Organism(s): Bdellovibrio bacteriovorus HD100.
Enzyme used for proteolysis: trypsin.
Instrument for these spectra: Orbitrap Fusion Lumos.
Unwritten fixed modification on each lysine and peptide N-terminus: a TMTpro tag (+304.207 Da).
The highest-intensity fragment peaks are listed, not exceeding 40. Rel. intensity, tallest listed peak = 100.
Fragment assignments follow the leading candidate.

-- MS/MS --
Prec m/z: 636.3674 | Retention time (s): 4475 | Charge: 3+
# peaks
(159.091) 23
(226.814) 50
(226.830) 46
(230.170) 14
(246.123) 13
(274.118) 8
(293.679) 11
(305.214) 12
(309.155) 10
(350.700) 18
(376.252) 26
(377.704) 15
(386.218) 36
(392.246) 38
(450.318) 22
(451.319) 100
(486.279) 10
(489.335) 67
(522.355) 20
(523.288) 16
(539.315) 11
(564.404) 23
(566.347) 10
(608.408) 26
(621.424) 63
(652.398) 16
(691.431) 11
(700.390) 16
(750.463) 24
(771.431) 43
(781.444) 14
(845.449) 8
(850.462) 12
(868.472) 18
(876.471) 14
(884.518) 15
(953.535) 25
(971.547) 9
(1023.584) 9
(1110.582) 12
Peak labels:
451.319	y1 +K
564.404	y2 +L
621.424	y3 +G
750.463	y4 +E
1023.584	y6 +SW
392.246	b1 +S
700.390	b4 +PPN
771.431	b5 +A
884.518	b6 +I
971.547	b7 +S
953.535	b7-H2O
246.123	internal SW-CO
274.118	internal SW
309.155	internal PPN
159.091	imm W
305.214	intact tag
First choice: SPPNAISWEGLK (almost certain)
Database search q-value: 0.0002